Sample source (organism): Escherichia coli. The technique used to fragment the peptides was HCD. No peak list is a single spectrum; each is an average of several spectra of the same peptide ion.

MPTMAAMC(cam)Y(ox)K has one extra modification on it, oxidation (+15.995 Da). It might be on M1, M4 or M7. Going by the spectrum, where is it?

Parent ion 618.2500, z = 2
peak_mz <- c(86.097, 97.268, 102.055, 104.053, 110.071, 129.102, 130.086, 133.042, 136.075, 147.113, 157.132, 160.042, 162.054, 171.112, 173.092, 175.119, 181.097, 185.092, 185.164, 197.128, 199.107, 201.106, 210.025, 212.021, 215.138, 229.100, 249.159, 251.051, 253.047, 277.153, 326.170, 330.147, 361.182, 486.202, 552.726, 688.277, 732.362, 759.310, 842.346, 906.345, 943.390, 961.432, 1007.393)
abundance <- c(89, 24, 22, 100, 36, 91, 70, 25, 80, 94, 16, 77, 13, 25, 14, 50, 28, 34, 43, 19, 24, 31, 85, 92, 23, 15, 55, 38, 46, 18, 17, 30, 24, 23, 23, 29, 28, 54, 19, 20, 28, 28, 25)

Result: site M4, MPTM(ox)AAMC(cam)Y(ox)K. It is M4, and not M1, that fits b3+ at 330.147, y9++ at 552.726 and y8+ at 1007.393. y5+ at 688.277 and y6+ at 759.310: consistent with M4, not with M7.

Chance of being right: 99%
Peaks accounted for:
y1+ +K	147.113
y2+ +Y(ox)	326.170
y3+ +C(cam)	486.202
y5+ +AM	688.277
y6+ +A	759.310
y7+ +M(ox)	906.345
y8+ +T	1007.393
y9++ +P	552.726
b2+ +MP	229.100
b3+ +T	330.147
y1-H2O+	129.102
y1-NH3+	130.086
y7-CH4SO+	842.346
y8-CH4SO+	943.390
a2+	201.106
imm. M	104.053
imm. C(cam)	133.042
imm. Y	136.075